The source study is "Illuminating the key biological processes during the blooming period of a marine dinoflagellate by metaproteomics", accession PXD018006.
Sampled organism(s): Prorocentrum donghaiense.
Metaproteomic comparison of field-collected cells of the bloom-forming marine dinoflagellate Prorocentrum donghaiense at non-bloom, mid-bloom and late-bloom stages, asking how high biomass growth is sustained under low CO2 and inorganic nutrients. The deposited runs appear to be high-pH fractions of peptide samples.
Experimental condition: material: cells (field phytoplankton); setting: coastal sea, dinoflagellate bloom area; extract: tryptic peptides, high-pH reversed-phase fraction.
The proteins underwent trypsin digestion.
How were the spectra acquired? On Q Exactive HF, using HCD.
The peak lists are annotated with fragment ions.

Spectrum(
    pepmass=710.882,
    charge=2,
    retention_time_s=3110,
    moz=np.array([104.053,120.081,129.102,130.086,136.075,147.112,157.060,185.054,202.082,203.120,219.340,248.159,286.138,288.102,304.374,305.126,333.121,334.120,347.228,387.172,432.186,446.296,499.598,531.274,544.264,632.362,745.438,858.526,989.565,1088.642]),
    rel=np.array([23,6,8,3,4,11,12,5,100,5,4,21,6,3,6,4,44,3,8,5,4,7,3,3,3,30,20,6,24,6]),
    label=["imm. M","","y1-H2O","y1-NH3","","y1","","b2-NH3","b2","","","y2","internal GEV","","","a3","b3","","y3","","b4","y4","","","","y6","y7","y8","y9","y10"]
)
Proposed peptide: SNMVMLLGEVVTK - 99%
Formula: C61H109N15O19S2
Theoretical neutral mass: 1419.7466 Da
Bonds covered: 10 of 12
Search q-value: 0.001
Source protein: Methionine adenosyltransferase (PCOR1329_LOCUS69262, A0ABN9WTG8)
Position in protein: 50-62
Observed mass: 1419.749 Da